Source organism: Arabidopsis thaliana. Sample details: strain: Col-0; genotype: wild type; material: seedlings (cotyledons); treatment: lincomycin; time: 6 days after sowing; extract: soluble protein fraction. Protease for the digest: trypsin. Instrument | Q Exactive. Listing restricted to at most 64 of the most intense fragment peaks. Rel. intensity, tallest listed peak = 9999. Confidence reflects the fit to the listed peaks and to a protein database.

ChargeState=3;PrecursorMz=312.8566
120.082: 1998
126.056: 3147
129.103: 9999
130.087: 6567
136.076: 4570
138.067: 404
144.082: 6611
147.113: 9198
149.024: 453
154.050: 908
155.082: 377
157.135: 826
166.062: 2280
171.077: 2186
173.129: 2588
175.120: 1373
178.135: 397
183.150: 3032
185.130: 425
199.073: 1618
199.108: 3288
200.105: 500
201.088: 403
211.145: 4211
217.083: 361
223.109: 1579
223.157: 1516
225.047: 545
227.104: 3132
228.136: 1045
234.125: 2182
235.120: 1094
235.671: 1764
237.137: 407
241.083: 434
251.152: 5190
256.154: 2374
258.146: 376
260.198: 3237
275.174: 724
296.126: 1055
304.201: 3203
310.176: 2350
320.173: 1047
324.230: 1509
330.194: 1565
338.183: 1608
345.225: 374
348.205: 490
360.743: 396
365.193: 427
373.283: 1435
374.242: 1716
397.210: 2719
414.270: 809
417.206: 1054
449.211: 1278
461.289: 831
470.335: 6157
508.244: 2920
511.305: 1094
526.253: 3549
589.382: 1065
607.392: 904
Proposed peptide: ESLHPLLK, 99%
Modifications: none | Elemental formula: C43H73N11O12 | Theoretical neutral mass: 935.5440 Da | Mass error: +4.2 ppm | Cleavages seen: 6 of 7 | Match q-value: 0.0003 | Order not shown by the fragments: E1-S2
Assignments:
- 129.103: y1-H2O
- 130.087: y1-NH3
- 147.113: y1
- 199.073: b2-H2O
- 217.083: b2
- 235.671: y4^2
- 260.198: y2
- 304.201: y5^2
- 320.173: internal SLH-H2O
- 324.230: internal PLL
- 338.183: internal SLH
- 348.205: internal LHP
- 360.743: y6^2
- 373.283: y3
- 449.211: b4-H2O
- 461.289: internal LHPL
- 470.335: y4
- 607.392: y5